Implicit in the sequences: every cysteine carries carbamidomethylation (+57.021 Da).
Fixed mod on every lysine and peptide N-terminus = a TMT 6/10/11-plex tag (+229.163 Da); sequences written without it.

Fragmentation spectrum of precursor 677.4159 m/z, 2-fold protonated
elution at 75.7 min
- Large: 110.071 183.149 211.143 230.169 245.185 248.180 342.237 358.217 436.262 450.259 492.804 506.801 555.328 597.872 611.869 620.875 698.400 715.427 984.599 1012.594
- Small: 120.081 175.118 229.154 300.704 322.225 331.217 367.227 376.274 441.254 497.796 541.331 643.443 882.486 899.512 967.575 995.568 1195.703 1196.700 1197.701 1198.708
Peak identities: 230.17 [cleaved tag] | 245.19 [y2] | 331.22 [b1] | 342.24 [y3] | 441.25 [b6-18(2+)] | 450.26 [b6(2+)] | 497.80 [b7-18(2+)] | 506.80 [b7(2+)] | 555.33 [b8(2+)] | 611.87 [b9(2+)] | 698.40 [b4-17] | 715.43 [b4] | 882.49 [b6-17] | 899.51 [b6] | 984.60 [a7] | 995.57 [b7-17] | 1012.59 [b7]
Peptide candidates:
#1 TLRDPSLPLL (confidence 0.99)
Modifications: only the fixed ones; Chemical formula: C59[13C]4H109N14[15N]O17; Bonds covered: 6 of 9; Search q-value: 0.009; Protein match: Acetyl-CoA carboxylase 1 (Acaca, Q5SWU9); Species: Mus musculus; Observed mass: 1352.817 Da; Specificity: one end was not made by the enzyme

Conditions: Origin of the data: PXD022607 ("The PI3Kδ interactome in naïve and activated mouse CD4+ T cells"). Taxon: Mus musculus. The sample: material: CD4+ T cell blasts; extract: streptavidin affinity purification; mixed: p110δ-AviTag vs control pull-down, unstimulated vs TCR-stimulated. The proteins underwent trypsin digestion. Note that the data were acquired on Q Exactive Plus with HCD fragmentation.